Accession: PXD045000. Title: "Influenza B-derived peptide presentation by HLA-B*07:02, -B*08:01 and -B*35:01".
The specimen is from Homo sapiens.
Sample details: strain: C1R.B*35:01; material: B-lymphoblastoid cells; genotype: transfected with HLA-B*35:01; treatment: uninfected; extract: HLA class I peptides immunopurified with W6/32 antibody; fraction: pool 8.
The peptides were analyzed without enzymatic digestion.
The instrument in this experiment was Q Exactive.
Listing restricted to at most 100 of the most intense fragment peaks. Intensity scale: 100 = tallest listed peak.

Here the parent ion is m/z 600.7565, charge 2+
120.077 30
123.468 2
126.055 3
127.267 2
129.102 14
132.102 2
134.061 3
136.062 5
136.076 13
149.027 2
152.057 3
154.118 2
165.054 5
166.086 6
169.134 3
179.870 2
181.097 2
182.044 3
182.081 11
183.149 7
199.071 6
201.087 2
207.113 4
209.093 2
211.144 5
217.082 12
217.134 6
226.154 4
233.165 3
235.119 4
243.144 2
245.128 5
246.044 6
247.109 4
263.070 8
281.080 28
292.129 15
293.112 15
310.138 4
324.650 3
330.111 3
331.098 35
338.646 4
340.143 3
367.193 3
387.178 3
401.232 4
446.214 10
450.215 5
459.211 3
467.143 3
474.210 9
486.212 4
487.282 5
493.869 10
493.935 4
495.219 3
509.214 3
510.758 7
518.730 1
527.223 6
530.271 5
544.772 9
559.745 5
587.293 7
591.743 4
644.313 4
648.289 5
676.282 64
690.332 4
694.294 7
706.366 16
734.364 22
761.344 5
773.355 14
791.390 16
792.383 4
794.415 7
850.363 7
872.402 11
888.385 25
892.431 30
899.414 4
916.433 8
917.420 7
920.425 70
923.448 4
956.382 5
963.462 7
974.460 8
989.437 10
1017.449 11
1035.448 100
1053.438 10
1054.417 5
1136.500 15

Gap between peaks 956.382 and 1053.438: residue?
Between the peaks lies a gap of 97.056, matching proline (P), for which the residue mass is 97.053.

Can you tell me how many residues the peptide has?
A total of 10 residues.

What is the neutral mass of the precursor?
1199.498 Da, the result of (m/z minus 1.00728) times 2.

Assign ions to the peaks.
- 281.080: y2 +DM[Oxidation]
- 467.143: y4 +GE
- 956.382: y8
- 1053.438: y9 +P
- 527.223: y9++
- 245.128: b2 +FP
- 401.232: b3 +R
- 530.271: b4 +E
- 587.293: b5 +G
- 734.364: b6 +F
- 791.390: b7 +G
- 920.425: b8 +E
- 1035.448: b9 +D
- 217.082: y2-CH4SO
- 263.070: y2-H2O
- 989.437: y9-CH4SO
- 495.219: y9-CH4SO++
- 1017.449: b9-H2O
- 217.134: a2
- 706.366: a6
- 892.431: a8
- 591.743: prec-H2O++
- 644.313: internal-PREGFG

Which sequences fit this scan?
- FPREGFGEDM[Oxidation] [99%]

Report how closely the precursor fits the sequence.
From the calculated m/z, 600.7531, an error of +5.6 ppm follows.

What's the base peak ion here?
Identity of m/z 1035.448: b9 - the first 9 residues (FPREGFGED), charge 1+.

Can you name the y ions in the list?
y2, y4, y8 and y9.

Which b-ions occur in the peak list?
b2, b3, b4, b5, b6, b7, b8 and b9.